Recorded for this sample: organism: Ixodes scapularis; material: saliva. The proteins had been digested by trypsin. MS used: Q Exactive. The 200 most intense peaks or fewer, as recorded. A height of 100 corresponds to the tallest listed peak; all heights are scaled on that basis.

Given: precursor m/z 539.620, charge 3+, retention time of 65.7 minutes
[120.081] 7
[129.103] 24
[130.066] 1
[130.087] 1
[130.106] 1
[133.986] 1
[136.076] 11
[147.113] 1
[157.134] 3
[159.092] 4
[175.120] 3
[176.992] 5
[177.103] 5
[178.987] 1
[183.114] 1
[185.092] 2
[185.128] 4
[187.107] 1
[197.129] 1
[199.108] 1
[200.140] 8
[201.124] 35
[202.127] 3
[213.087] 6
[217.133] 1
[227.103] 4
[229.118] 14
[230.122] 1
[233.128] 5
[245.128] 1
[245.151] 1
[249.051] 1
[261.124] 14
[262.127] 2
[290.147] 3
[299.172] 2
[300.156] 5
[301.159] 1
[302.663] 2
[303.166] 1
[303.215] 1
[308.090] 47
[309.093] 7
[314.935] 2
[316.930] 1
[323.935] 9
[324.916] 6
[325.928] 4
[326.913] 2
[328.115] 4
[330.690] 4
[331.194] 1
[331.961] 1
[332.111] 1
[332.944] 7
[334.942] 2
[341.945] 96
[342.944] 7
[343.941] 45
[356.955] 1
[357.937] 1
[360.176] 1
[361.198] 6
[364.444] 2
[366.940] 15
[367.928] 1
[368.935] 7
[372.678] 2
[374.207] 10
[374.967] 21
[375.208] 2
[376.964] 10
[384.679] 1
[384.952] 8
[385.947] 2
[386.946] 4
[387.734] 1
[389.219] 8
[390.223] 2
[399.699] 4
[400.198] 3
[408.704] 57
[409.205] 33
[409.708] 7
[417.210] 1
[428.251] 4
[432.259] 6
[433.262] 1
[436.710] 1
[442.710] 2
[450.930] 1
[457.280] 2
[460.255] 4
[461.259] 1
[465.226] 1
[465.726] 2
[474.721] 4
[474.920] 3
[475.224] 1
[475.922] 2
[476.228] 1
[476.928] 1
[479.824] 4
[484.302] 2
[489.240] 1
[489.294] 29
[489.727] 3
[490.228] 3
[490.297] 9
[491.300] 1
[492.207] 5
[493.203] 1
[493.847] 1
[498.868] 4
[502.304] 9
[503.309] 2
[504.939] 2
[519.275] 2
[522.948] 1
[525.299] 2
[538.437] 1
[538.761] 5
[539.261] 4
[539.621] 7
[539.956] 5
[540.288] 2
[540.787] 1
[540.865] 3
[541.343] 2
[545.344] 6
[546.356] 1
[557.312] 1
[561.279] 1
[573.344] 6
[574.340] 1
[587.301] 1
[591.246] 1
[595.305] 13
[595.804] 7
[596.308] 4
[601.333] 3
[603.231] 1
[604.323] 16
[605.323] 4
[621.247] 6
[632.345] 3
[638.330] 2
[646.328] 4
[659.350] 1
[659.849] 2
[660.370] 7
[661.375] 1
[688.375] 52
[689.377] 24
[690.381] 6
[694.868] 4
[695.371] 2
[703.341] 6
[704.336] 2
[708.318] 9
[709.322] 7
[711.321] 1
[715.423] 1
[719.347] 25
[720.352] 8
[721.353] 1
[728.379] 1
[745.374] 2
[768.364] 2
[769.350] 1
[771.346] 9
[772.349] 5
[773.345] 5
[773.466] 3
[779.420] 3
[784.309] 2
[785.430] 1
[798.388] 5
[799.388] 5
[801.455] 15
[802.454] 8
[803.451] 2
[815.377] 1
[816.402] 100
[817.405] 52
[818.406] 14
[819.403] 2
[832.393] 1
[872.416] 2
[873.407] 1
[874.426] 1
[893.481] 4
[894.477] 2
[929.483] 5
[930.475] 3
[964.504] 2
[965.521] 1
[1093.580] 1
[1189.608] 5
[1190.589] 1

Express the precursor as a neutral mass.
The calculation (m/z − 1.00728) × 3 returns 1615.838 Da.

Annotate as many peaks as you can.
y1+ +K = 147.113, y2+ +R = 303.215, y3+ +W = 489.294, y3++ = 245.151, y4+ +D = 604.323, y4++ = 302.663, y5+ +D = 719.347, y5++ = 360.176, y6+ +P = 816.402, y6++ = 408.704, y7+ +I = 929.483, y9+ +PY = 1189.608, y9++ = 595.305, y10++ +K = 659.350, y11++ +A = 694.868, b2+ +DL = 229.118, b3+ +A = 300.156, b4+ +K = 428.251, b5+ +P = 525.299, b6+ +Y = 688.375, b7+ +I = 801.455, y1-H2O+ = 129.103, y1-NH3+ = 130.087, y4-NH3+ = 587.301, y6-H2O+ = 798.388, y6-H2O++ = 399.699, a2+ = 201.124, a6+ = 660.370, p+++ = 539.621, internal-LA-CO = 157.134, internal-PD-CO = 185.092, internal-LA = 185.128, internal-AK = 200.140, internal-PD = 213.087, internal-PY-CO = 233.128, internal-PY = 261.124, internal-PDD = 328.115, internal-PYI = 374.207, internal-KPY = 389.219, internal-AKPY = 460.255, internal-KPYI = 502.304, imm Y = 136.076, imm W = 159.092, y1-H2O+ isotope = 130.106, a2+ isotope = 202.127, b2+ isotope = 230.122, internal-PY isotope = 262.127, b3+ isotope = 301.159, internal-PYI isotope = 375.208, internal-KPY isotope = 390.223, y6-H2O++ isotope = 400.198, y6++ isotope = 409.205, y6++ 2nd isotope = 409.708, internal-AKPY isotope = 461.259, y3+ isotope = 490.297, y3+ 2nd isotope = 491.300, internal-KPYI isotope = 503.309, p+++ isotope = 539.956, p+++ 2nd isotope = 540.288, y9++ isotope = 595.804, y9++ 2nd isotope = 596.308, y4+ isotope = 605.323, y10++ isotope = 659.849, a6+ isotope = 661.375, b6+ isotope = 689.377, b6+ 2nd isotope = 690.381, y11++ isotope = 695.371, y5+ isotope = 720.352, y5+ 2nd isotope = 721.353, y6-H2O+ isotope = 799.388, b7+ isotope = 802.454, b7+ 2nd isotope = 803.451, y6+ isotope = 817.405, y6+ 2nd isotope = 818.406, y6+ 3rd isotope = 819.403

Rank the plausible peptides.
  DLAKPYIPDDWRK (very high)

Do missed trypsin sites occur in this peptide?
Yes; the enzyme missed 1, after R12.

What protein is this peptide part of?
Lysosomal acid phosphatase, putative (8028036, B7PCV9, Ixodes scapularis), residues 346 to 358 (other genes whose proteins hold it: 1).

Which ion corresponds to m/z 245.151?
m/z 245.151: y3++, the last 3 residues (WRK), charge 2+.